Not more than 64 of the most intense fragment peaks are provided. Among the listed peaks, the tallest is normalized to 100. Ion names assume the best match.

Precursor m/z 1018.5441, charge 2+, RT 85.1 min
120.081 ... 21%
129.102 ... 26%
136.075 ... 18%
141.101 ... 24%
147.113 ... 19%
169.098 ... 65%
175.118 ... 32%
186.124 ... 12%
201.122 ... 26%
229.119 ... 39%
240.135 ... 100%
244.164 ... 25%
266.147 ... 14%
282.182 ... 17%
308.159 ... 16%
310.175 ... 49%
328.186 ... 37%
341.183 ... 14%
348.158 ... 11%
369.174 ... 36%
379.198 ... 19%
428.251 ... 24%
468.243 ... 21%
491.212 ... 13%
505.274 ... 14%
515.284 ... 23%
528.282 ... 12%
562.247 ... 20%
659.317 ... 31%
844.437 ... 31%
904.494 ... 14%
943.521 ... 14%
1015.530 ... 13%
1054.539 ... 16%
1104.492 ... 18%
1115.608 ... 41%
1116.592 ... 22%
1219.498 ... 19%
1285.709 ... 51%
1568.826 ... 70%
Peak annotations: 129.102 = y1-18, 147.113 = y1, 201.122 = a2, 229.119 = b2, 240.135 = internal PAA, 244.164 = y2, 308.159 = b3-18, 341.183 = internal PSVG, 379.198 = b4-18, 428.251 = y4, 468.243 = b5, 515.284 = y5, 844.437 = y8, 904.494 = y19^2, 943.521 = y9, 1115.608 = y11, 1285.709 = y13, 1568.826 = y16
Candidate peptides:
#1 EVPAAPSVGITAVSEISPSPK: 0.99
Molecular formula: C90H150N22O31
Share of listed intensity explained: 53%
Bond coverage: 10 of 20
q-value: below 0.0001
Organism: Rattus norvegicus
Precursor neutral mass: 2035.074 Da
Order taken from the database: E1-V2, P3-A5, P6-V8, G9-I10, T11-A12, S14-I16, P18-S19

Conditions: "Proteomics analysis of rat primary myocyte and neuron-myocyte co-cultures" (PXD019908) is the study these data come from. Sample: Rattus norvegicus. The proteins had been digested by trypsin. Instrument = Q Exactive.